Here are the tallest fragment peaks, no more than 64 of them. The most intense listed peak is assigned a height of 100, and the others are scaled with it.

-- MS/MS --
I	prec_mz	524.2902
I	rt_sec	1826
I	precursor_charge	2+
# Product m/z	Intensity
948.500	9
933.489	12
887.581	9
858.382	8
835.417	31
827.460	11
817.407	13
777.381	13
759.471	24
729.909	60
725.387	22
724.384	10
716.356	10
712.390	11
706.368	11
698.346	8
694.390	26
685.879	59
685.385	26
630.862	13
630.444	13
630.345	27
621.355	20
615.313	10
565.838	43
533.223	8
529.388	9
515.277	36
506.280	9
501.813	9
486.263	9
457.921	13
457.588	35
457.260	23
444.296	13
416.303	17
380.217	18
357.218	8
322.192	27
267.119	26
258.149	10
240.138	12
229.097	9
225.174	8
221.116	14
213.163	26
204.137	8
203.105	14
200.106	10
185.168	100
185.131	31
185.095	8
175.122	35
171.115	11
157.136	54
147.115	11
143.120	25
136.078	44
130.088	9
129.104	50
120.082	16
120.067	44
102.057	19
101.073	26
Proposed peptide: VIEKVEETT - confident
Modifications: none | Monoisotopic mass: 1046.5496 Da | Mass error: +15.5 ppm | Intensity explained: 25% | Backbone bonds with an ion: 5 of 8 | Protein match: Exodeoxyribonuclease 7 large subunit (xseA, A0AAW9K1D2) | Protein positions: 438-446 | Species: Carnobacterium maltaromaticum
Labelled peaks:
mz,ion
185.168,a2
120.067,y1
515.277,prec-H2O++
835.417,y7
213.163,b2
102.057,y1-H2O
221.116,y2
203.105,y2-H2O
817.407,y7-H2O
827.460,b7
706.368,y6
486.263,internal EKVE
948.500,y8
357.218,internal EKV

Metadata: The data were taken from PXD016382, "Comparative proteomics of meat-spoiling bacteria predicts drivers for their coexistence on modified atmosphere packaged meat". Experimental condition: material: bacterial cells; medium: meat simulation medium; time: exponential growth phase. The digestion used trypsin. MS instrument: Q Exactive HF-X | fragmentation: HCD.